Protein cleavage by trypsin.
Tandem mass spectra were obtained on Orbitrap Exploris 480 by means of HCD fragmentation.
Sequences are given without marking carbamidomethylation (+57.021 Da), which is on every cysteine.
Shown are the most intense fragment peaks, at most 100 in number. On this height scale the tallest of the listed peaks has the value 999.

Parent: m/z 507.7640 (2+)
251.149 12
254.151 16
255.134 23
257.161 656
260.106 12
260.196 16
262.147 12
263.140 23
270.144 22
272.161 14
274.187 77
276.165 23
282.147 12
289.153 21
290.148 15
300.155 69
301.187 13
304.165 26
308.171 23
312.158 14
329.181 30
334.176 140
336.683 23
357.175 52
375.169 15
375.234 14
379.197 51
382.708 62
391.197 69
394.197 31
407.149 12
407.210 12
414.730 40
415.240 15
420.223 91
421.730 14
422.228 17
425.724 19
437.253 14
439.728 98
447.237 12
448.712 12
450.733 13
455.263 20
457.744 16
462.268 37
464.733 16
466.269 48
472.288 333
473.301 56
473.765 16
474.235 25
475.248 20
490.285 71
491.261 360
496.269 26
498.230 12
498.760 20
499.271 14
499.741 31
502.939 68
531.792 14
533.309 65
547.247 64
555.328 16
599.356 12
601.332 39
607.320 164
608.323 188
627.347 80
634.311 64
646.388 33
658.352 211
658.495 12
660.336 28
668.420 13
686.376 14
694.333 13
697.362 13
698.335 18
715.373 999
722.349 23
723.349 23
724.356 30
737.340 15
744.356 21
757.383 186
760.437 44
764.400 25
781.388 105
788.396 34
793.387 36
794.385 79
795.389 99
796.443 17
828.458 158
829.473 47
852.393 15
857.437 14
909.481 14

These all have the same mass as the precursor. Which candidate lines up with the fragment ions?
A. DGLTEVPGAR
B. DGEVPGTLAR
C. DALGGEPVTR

C, sequence DALGGEPVTR.

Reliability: 99%
Ion assignments: {"276.165": "y2", "375.234": "y3", "472.288": "y4", "601.332": "y5", "658.352": "y6", "715.373": "y7", "828.458": "y8", "414.730": "y8++", "300.155": "b3", "357.175": "b4", "455.263": "y4-NH3", "697.362": "y7-H2O", "282.147": "b3-H2O", "272.161": "a3", "329.181": "a4", "498.760": "prec-H2O++"}